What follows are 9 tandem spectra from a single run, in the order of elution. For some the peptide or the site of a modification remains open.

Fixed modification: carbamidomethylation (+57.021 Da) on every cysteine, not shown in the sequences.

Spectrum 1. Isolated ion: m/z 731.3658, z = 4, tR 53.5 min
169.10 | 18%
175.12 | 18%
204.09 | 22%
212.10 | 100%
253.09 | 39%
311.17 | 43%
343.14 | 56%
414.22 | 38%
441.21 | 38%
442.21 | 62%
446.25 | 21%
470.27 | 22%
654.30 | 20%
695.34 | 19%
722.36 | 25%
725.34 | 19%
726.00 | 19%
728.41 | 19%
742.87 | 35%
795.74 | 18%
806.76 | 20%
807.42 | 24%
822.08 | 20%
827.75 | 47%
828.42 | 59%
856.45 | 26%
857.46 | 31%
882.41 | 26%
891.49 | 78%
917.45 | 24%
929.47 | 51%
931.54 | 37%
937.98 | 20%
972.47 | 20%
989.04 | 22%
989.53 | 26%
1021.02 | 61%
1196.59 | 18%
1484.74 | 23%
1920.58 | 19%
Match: MPNVPNTQPAIM[Oxidation]KPTEEHPAYTQIAK
Probability: 0.60
Also possible: none of these, probability 0.40
Assignments: y8 (891.49) | b4 (442.21) | y18^2 (1021.02) | b3 (343.14) | y22^3 (827.75) | internal PNV (311.17) | a4 (414.22) | internal PNTQ (441.21) | y13^2 (742.87) | b8 (882.41) | y13 (1484.74) | y8^2 (446.25)

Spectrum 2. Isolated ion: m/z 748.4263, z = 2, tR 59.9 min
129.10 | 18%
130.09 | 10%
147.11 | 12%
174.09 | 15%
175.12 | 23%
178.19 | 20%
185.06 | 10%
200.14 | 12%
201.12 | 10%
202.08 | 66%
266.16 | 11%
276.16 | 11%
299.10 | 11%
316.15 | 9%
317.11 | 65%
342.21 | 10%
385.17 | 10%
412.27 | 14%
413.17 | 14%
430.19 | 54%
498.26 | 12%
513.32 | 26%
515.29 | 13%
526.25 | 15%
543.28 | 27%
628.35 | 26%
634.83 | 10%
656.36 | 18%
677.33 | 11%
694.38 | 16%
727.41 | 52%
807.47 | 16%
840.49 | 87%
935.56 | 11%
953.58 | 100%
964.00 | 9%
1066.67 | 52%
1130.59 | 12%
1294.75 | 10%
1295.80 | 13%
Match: NSDLLLLVDTHKK
Probability: 0.99
Elemental formula: C66H114N18O21 | Calculated monoisotopic mass: 1494.8406 Da | Backbone bonds with an ion: 10 of 12 | Organism: Homo sapiens
Assignments: y8 (953.58) | y7 (840.49) | b2 (202.08) | b3 (317.11) | b4 (430.19) | y6 (727.41) | y9 (1066.67) | b5 (543.28) | y5 (628.35) | y4 (513.32) | y1-H2O (129.10) | b6 (656.36) | a2 (174.09) | b5-NH3 (526.25) | y3 (412.27) | b4-NH3 (413.17) | a5 (515.29) | y1 (147.11) | b3-H2O (299.10) | y8-H2O (935.56) | internal HK (266.16) | y1-NH3 (130.09) | b2-NH3 (185.06) | internal SDL (316.15)

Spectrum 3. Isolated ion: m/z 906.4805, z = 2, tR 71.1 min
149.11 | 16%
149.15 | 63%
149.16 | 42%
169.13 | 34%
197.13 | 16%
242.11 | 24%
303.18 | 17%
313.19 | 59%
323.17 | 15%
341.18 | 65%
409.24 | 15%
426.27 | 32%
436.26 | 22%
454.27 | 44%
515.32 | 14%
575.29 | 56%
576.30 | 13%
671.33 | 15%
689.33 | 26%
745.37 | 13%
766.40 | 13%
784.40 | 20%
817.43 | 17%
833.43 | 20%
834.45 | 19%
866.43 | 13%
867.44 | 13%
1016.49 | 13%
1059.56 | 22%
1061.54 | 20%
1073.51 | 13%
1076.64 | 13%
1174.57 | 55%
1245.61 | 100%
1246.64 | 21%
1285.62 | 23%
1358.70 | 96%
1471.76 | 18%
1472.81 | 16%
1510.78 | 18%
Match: SGPVILADEIKNPAMEK
Probability: 0.99
Elemental formula: C79H134N20O26S | Calculated monoisotopic mass: 1810.9499 Da | Backbone bonds with an ion: 11 of 16 | Organism: Homo sapiens
Assignments: y11 (1245.61) | y12 (1358.70) | b4 (341.18) | a4 (313.19) | y5 (575.29) | y10 (1174.57) | b5 (454.27) | internal PV-CO (169.13) | a5 (426.27) | y6 (689.33) | b3 (242.11) | b5-H2O (436.26) | y9 (1059.56) | b16^2 (833.43) | y15^2 (834.45) | y7 (817.43) | internal PV (197.13) | b4-H2O (323.17)

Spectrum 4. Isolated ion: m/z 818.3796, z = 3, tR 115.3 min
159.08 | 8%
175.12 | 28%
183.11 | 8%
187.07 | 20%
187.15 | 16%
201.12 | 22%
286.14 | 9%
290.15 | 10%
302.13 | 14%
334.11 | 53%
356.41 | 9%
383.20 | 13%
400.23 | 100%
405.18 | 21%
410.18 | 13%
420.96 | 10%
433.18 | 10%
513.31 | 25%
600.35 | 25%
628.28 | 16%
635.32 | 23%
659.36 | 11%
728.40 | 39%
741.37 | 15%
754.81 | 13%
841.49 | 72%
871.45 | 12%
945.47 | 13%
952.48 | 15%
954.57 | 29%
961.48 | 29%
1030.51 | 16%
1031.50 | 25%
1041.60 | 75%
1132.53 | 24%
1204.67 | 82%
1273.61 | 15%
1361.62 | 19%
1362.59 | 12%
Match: ANHSAFLFGFGDGGGGPTQTMLDR
Probability: 0.90
Elemental formula: C107H157N31O34S | Calculated monoisotopic mass: 2452.1230 Da | Backbone bonds with an ion: 10 of 23 | Organism: Homo sapiens
Assignments: y8 (961.48) | y1 (175.12) | y11 (1132.53) | y5 (635.32) | y14 (1361.62) | b6 (628.28) | b7 (741.37) | b9 (945.47) | b4 (410.18) | y2 (290.15)
Probable second peptide in the scan: MSDVYSILQSIPQR (2+, m/z 818.92): b3 (334.11) | y3 (400.23) | b4 (433.18) | y4 (513.31) | y5 (600.35) | y6 (728.40) | y7 (841.49) | y8 (954.57) | y9 (1041.60) | y10 (1204.67)

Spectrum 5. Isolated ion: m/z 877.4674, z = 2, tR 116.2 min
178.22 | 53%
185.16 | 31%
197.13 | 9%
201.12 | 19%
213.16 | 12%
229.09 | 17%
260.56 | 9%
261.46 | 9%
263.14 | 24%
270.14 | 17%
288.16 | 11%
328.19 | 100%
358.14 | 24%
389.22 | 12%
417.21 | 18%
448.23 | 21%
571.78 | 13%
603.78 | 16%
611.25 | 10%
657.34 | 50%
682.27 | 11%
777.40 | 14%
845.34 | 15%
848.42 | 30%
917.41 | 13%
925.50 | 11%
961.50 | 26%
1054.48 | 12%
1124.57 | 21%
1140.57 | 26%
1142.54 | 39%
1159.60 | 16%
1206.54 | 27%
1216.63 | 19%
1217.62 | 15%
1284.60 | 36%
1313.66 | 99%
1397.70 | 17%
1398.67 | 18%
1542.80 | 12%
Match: VIDLPGGGAAFVMEHLK
Probability: 0.90
Elemental formula: C80H128N20O22S | Calculated monoisotopic mass: 1752.9233 Da | Backbone bonds with an ion: 5 of 16 | Organism: Homo sapiens
Assignments: b3 (328.19) | y13 (1313.66) | y5 (657.34) | a2 (185.16) | y11 (1159.60) | y11-NH3^2 (571.78) | b2 (213.16)

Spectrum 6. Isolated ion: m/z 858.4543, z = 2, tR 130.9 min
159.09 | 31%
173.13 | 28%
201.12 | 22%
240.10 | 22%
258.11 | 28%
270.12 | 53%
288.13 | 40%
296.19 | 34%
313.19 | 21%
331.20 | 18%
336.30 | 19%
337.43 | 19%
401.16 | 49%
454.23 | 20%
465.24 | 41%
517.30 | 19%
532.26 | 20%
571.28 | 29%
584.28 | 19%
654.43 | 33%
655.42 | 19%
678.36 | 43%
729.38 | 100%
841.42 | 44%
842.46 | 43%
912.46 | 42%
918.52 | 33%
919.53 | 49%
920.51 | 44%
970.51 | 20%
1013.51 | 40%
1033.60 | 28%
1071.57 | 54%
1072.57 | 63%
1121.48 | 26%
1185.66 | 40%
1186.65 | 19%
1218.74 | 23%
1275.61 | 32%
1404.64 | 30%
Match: WTMLITQLPDIQEK
Probability: 0.99
Elemental formula: C78H126N18O23S | Calculated monoisotopic mass: 1714.8964 Da | Backbone bonds with an ion: 7 of 13 | Organism: Homo sapiens
Assignments: y6 (729.38) | y9 M+1 (1072.57) | y9 (1071.57) | b2-H2O (270.12) | b3-H2O (401.16) | y7 (842.46) | b2 (288.13) | W immonium (159.09) | y8 (970.51) | b4 (532.26) | internal QLPD (454.23) | y4 (517.30)
Probable second peptide in the scan: LSIEDFTAYGGVFGNK (2+, m/z 859.42): b2 (201.12) | y4 (465.24) | y7 (678.36) | y8 (841.42) | y9 (912.46) | y10 (1013.51) | y13 (1404.64)

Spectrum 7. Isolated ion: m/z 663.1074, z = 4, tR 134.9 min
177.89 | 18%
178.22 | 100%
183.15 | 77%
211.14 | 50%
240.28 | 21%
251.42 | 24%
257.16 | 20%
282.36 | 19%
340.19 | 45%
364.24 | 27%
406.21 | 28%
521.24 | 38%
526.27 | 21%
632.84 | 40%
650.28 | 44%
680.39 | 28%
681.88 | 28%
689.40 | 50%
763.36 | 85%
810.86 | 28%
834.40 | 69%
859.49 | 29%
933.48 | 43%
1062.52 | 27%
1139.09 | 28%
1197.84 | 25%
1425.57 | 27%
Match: VNVTHKEEIILTPIEVAIEDMQK
Probability: 0.90
Elemental formula: C117H197N29O38S | Calculated monoisotopic mass: 2648.4095 Da | Backbone bonds with an ion: 8 of 22 | Organism: Homo sapiens
Assignments: y6 (763.36) | y7 (834.40) | b12^2 (689.40) | internal PIE (340.19) | y5 (650.28) | y8 (933.48) | y4 (521.24) | b12-H2O^2 (680.39) | y3 (406.21) | y9 (1062.52) | y2-H2O (257.16)

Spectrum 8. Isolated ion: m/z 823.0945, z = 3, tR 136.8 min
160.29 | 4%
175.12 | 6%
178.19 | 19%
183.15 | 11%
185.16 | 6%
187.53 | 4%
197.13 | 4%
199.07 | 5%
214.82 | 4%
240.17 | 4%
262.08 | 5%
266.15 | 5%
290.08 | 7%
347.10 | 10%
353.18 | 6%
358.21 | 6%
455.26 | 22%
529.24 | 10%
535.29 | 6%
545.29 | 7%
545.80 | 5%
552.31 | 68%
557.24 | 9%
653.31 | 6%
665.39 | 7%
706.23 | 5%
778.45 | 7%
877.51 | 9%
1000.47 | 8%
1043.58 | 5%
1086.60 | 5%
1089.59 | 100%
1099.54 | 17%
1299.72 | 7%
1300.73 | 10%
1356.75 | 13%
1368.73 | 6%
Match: VISPTGNEAMVPSVCFLIPPPNK
Probability: 0.90
Elemental formula: C111H179N27O32S2 | Calculated monoisotopic mass: 2466.2651 Da | Backbone bonds with an ion: 6 of 22 | Organism: Homo sapiens
Assignments: y5 (552.31) | y4 (455.26) | b11 (1099.54) | b10 (1000.47) | y6 (665.39) | y3 (358.21) | y12 (1368.73) | a2 (185.16) | y5-NH3 (535.29)

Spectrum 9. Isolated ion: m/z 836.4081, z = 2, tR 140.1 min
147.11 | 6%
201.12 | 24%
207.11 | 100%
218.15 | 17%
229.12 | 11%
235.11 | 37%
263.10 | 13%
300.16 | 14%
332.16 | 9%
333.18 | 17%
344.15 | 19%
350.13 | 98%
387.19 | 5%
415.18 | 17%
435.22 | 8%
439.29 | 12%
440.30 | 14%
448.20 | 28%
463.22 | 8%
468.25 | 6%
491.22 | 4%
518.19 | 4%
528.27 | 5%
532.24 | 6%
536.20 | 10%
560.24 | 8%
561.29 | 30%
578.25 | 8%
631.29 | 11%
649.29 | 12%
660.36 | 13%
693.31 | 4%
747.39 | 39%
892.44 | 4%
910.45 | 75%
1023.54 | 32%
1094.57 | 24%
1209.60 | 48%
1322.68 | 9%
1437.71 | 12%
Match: SFDIDAIYSVIDDAK
Probability: 0.99
Elemental formula: C75H114N16O27 | Calculated monoisotopic mass: 1670.8039 Da | Backbone bonds with an ion: 13 of 14 | Organism: Homo sapiens
Assignments: a2 (207.11) | b3 (350.13) | y8 (910.45) | y11 (1209.60) | y7 (747.39) | b2 (235.11) | y9 (1023.54) | y5 (561.29) | y4 (448.20) | y10 (1094.57) | y2-NH3 (201.12) | internal DID (344.15) | internal DIDA (415.18) | y2 (218.15) | y3 (333.18) | internal IDA (300.16) | internal FD (263.10) | y6 (660.36) | y13 (1437.71) | b6 (649.29) | internal DI (229.12) | y12 (1322.68) | a4 (435.22) | b5-H2O (560.24) | b5 (578.25) | b4 (463.22) | y1 (147.11) | internal FDID (491.22) | y8-H2O (892.44)

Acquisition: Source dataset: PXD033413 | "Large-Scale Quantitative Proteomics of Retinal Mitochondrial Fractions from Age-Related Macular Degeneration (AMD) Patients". The material is from Homo sapiens. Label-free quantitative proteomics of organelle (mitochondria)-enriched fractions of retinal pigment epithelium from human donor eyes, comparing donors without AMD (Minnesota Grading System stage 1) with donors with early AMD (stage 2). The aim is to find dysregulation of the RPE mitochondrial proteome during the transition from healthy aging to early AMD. The sample: material: retinal pigment epithelium, organelle-enriched fraction; clinical group: early AMD (Minnesota Grading System stage 2). The protease used was trypsin. Tandem mass spectra were obtained on Orbitrap Fusion Lumos.